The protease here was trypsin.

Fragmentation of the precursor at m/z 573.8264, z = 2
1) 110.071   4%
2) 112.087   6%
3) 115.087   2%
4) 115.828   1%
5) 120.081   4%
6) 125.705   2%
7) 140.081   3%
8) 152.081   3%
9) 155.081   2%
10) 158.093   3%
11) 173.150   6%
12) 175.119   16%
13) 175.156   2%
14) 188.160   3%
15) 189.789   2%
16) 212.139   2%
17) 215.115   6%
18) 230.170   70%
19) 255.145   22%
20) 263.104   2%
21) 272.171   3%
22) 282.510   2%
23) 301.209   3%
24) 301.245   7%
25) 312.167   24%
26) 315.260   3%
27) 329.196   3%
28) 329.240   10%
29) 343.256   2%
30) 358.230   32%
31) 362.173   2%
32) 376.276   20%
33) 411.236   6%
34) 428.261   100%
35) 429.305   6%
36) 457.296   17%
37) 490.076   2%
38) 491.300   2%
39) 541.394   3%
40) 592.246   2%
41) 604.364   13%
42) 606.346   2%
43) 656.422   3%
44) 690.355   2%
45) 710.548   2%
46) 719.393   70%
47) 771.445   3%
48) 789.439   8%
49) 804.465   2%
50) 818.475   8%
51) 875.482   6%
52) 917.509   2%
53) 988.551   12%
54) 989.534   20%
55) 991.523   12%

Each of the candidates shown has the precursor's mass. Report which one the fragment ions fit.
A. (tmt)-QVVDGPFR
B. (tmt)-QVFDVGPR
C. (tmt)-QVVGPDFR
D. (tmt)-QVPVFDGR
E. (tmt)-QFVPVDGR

Choose B, (tmt)-QVFDVGPR.

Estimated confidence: secure
Peak assignments: 112.087 imm R-NH3, 120.081 imm F, 155.081 internal-GP, 158.093 y1-NH3, 175.119 y1, 230.170 intact tag, 255.145 y2-NH3, 263.104 internal-FD, 272.171 y2, 312.167 y3-NH3, 329.196 y3, 358.230 b1, 362.173 internal-VFD, 411.236 y4-NH3, 428.261 y4, 429.305 a2, 457.296 b2, 604.364 b3, 690.355 y6, 719.393 b4, 818.475 b5, 875.482 b6